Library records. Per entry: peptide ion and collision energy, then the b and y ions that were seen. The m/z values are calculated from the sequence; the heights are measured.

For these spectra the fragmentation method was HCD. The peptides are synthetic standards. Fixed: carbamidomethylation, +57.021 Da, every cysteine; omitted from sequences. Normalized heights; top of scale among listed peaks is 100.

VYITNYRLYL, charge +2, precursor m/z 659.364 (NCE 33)
132.102: 3 (y1), 263.139: 50 (b2), 295.165: 4 (y2), 376.223: 2 (b3), 455.743: 1 (b7(2+)), 477.271: 1 (b4), 564.350: 6 (y4), 727.414: 12 (y5),
754.377: 1 (b6), 841.457: 29 (y6), 910.478: 5 (b7), 942.504: 100 (y7), 1023.562: 4 (b8), 1055.588: 85 (y8), 1186.625: 1 (b9), 1218.652: 16 (y9)

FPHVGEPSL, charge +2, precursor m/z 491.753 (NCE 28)
110.071: 4 (H immonium), 132.102: 52 (y1), 219.134: 16 (y2), 245.128: 5 (b2), 316.187: 59 (y3), 334.164: 3 (b6(2+)), 382.187: 13 (b3), 382.690: 49 (b7(2+)),
418.219: 1 (y8(2+)), 426.206: 19 (b8(2+)), 445.229: 1 (y4), 481.256: 15 (b4), 502.251: 2 (y5), 538.277: 7 (b5), 601.319: 1 (y6), 667.320: 100 (b6),
738.378: 2 (y7), 764.373: 4 (b7), 835.431: 4 (y8), 851.405: 42 (b8)

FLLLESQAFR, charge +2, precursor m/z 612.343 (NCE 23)
175.119: 6 (y1), 261.160: 84 (b2), 322.187: 8 (y2), 369.182: 1 (y6(2+)), 374.244: 56 (b3), 393.224: 11 (y3), 425.725: 2 (y7(2+)), 482.267: 50 (y8(2+)),
487.328: 17 (b4), 521.283: 20 (y4), 538.809: 9 (y9(2+)), 608.315: 57 (y5), 616.370: 15 (b5), 703.403: 7 (b6), 737.358: 76 (y6), 831.461: 4 (b7),
850.442: 81 (y7), 902.498: 4 (b8), 963.526: 100 (y8), 1049.567: 3 (b9), 1076.610: 4 (y9)

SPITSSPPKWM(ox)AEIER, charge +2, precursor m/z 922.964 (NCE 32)
175.119: 31 (y1), 185.092: 61 (b2), 298.176: 52 (b3), 304.162: 6 (y2), 399.224: 55 (b4), 417.246: 18 (y3), 486.256: 10 (b5), 546.288: 8 (y4),
573.288: 12 (b6), 588.298: 17 (y9(2+)), 617.325: 16 (y5), 636.824: 100 (y10(2+)), 680.340: 9 (y11(2+)), 723.856: 8 (y12(2+)), 764.361: 11 (y6), 774.380: 24 (y13(2+)),
879.448: 12 (y15(2+)), 950.440: 12 (y7), 1175.588: 29 (y9), 1272.641: 94 (y10), 1359.673: 23 (y11), 1446.705: 24 (y12), 1547.752: 19 (y13), 1660.836: 7 (y14)